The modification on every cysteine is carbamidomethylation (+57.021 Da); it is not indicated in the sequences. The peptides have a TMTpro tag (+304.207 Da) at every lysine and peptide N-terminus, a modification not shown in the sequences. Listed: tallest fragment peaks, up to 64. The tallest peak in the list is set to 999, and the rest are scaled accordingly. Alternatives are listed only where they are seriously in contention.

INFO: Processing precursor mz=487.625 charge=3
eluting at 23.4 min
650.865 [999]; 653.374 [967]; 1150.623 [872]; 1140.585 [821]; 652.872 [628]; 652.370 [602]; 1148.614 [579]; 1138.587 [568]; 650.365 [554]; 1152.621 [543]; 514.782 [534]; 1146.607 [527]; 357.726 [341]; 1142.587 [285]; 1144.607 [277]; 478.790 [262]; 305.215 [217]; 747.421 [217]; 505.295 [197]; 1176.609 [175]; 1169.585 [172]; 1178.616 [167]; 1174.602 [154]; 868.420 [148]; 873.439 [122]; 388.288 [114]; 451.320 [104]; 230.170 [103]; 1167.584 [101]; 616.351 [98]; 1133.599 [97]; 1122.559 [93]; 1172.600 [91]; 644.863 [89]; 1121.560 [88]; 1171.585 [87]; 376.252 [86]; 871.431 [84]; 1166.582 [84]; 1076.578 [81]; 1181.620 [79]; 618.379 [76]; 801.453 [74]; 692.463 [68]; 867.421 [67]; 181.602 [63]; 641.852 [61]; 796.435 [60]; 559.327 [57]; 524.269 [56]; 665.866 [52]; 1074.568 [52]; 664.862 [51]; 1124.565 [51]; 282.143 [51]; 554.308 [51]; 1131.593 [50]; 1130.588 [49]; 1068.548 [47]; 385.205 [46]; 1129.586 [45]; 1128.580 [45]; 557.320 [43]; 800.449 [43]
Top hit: AELEIQK with a sodium ion in place of a proton (+21.982 Da); the site is not settled
Certainty: very low
Could also be: none in contention
Measured neutral mass: 1459.853 Da
Peak assignments:
cleaved tag: 305.22
b_1: 376.25
y_1: 451.32
y_5++: 478.79
b_2: 505.30
b_3: 618.38
y_3: 692.46

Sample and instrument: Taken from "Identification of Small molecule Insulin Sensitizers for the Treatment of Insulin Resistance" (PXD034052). The sample was taken from Mus musculus. Experimental condition: multiplex: pooled TMTpro-16plex channels of mixed experimental conditions. The protease used was trypsin. For these measurements the instrument was Orbitrap Eclipse and fragmentation was done by HCD.